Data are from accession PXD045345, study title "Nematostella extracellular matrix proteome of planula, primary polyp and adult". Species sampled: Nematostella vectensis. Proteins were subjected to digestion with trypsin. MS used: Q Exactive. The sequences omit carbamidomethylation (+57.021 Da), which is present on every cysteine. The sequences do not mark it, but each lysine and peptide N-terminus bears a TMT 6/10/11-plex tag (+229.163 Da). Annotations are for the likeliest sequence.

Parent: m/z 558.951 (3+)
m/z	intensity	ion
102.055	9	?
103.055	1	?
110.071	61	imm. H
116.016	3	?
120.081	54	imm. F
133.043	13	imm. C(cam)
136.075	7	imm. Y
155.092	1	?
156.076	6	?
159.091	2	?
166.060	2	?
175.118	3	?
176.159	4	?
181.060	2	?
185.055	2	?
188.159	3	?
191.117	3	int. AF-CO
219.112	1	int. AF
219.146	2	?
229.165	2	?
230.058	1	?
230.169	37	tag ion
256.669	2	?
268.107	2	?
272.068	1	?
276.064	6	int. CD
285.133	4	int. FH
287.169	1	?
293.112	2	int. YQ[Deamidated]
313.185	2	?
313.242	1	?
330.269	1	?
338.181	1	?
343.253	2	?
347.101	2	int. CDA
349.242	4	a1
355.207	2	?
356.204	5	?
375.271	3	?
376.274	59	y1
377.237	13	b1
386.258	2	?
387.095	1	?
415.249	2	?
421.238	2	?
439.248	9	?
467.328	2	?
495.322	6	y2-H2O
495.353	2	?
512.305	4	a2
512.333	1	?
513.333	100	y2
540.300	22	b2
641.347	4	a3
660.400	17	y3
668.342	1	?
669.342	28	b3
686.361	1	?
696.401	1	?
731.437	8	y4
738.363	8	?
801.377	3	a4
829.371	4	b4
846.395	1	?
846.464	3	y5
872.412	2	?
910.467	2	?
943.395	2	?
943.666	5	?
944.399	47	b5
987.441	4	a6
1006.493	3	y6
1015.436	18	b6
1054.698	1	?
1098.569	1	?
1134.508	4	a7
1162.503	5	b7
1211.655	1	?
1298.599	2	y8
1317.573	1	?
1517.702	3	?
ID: FYQ[Deamidated]CDAFHK
ID confidence: 0.99
Modified residues: deamidation on Q3
Elemental formula: C72[13C]8H113N15[15N]2O20S
Monoisotopic mass: 1673.8278 Da
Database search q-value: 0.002